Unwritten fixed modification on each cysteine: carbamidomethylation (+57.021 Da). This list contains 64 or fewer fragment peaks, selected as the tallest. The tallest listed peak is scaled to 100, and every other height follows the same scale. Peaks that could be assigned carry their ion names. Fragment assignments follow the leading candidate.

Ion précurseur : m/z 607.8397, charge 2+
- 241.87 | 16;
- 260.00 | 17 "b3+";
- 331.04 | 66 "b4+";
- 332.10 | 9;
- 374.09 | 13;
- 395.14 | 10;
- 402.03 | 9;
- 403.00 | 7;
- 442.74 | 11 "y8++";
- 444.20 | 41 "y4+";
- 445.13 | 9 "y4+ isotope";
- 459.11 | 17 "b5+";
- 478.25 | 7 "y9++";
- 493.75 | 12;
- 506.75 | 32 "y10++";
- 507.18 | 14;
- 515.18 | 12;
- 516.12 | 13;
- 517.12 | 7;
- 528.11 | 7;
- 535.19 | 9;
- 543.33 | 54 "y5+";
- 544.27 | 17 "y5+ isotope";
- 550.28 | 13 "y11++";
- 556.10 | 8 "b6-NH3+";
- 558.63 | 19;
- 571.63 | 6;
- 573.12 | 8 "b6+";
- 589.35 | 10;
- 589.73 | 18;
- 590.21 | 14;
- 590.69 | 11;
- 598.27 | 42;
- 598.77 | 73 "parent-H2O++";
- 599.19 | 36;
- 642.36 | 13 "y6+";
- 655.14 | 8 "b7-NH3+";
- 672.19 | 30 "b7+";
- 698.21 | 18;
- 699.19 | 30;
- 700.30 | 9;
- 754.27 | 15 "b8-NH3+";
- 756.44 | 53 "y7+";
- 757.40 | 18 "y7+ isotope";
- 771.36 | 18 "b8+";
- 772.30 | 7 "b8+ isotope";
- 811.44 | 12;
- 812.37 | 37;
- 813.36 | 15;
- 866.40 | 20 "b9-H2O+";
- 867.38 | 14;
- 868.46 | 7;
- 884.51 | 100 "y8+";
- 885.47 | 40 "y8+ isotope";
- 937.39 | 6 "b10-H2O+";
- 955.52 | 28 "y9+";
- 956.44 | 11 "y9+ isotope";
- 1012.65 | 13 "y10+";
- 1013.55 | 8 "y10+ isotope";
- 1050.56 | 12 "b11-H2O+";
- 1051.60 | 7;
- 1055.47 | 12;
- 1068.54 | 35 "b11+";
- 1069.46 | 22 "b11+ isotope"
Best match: DSGAQNVVIALK
Certainty: 99%
Molecular formula: C52H91N15O18; Calculated mass: 1213.6667 Da; Mass error: -1.5 ppm; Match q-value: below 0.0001; Residues whose order the peaks leave open: I9-L11

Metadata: The sample was sourced from Rhizobium cf. leguminosarum. The sample: material: whole cell lysate; treatment: sulfoquinovose. Protease: trypsin. MS instrument: LTQ Orbitrap Elite | fragmentation: CID. The fragment scans are low resolution (about ±0.5 m/z).